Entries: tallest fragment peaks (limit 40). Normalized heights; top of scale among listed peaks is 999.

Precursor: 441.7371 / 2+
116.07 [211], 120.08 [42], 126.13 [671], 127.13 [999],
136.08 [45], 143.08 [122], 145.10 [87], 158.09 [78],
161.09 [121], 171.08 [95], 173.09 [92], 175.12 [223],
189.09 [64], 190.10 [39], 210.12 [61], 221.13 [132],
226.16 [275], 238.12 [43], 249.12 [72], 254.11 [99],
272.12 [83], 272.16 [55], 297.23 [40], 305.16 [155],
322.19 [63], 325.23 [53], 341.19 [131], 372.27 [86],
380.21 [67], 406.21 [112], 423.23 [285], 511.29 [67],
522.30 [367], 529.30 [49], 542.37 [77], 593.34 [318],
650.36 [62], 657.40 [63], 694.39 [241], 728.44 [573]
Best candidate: STTAVTFR (almost certain)
Modified residues: none | Calculated mass: 881.4607 Da | Matched intensity: 35% | Cleavages seen: 6 of 7 | Protein match: Aminopeptidase N (pepN, A0AA45LBF1) | Taxon: Actinosynnema pretiosum
Fragment annotation: y1 (175.12); y2 (322.19); y3 (423.23); y4 (522.30); y5 (593.34); y6 (694.39); b2 (189.09); y1-NH3 (158.09); y2-NH3 (305.16); y3-NH3 (406.21); b2-H2O (171.08); b3-H2O (272.12); a2 (161.09); int(TAV) (272.16); F immonium (120.08)

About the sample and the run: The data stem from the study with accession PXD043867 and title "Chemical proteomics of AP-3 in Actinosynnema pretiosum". Sample organism: Actinosynnema pretiosum. Mycelial lysate incubated with probe, UV 365 nm crosslinking, click to biotin-azide, streptavidin enrichment, on-bead trypsin digestion, TMT 126 (dead-YNE) / 127 (QG-YNE) labelling; nanoLC PepMap C18, Orbitrap Fusion Lumos. Sample details: strain: ATCC 31280; material: mycelium cell lysate; genotype: wild type; extract: photoaffinity probe pull-down, streptavidin enrichment; tmt mix: dead-YNE control probe (126) and QG-YNE AP-3 probe (127). The digest was prepared with trypsin. Instrument: Orbitrap Fusion Lumos (fragmentation by HCD).